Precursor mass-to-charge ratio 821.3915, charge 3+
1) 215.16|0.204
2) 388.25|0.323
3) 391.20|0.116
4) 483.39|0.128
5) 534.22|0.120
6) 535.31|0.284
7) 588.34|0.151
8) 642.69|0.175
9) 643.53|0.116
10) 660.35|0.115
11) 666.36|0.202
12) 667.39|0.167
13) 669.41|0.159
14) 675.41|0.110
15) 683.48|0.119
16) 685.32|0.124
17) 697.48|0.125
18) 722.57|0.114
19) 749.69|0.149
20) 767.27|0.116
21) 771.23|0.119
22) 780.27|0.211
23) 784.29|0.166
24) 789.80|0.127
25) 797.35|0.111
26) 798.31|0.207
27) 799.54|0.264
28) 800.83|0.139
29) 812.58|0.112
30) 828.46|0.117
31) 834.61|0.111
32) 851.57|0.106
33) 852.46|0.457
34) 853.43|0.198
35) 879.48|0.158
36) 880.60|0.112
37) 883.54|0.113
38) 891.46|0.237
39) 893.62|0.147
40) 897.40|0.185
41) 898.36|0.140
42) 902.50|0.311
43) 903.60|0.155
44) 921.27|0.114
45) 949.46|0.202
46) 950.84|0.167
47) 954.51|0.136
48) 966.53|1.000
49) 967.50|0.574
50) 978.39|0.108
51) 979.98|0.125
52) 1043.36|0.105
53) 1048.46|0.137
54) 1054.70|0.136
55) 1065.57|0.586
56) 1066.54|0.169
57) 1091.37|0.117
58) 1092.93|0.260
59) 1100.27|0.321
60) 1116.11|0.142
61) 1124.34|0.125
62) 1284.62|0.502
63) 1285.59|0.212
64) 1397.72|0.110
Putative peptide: ITGFDYTVGTNDLVNGEMM[+15.9949]LQK
Assignment confidence: 0.95
Modified residues: oxidation on M19; Calculated mass: 2461.1505 Da; Share of listed intensity explained: 52%; Protein: Tyrosine--tRNA ligase (tyrS, B8I3Z3); Residues: 376-397; Observed mass: 2461.153 Da
Peak assignments: 215.16: b2 | 388.25: y3 | 534.22: b5 | 535.31: y4 | 666.36: y5 | 697.48: b6 | 798.31: b7 | 834.61: b16^2 | 852.46: y7 | 853.43: y7 iso1 | 879.48: b8-H2O | 880.60: b8-H2O iso1 | 883.54: y16^2 | 897.40: b8 | 949.46: y8-NH3 | 954.51: b9 | 966.53: y8 | 967.50: y8 iso1 | 1048.46: y9-NH3 | 1065.57: y9 | 1066.54: y9 iso1 | 1284.62: b12 | 1285.59: b12 iso1 | 1397.72: b13

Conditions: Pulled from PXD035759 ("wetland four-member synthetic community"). The sample: organism: Ruminiclostridium cellulolyticum + Desulfovibrio vulgaris + Methanospirillum hungatei + Methanosaeta concilii; strain: H10 + Hildenborough + JF-1 + GP6; material: cells (quad-culture cell pellet); medium: modified VM medium with 10 g/L cellulose. Proteolysis was carried out with trypsin. Spectra were acquired by HCD fragmentation; the instrument was LTQ Orbitrap Elite. Fragments were measured at unit resolution, so match them within 0.5 m/z.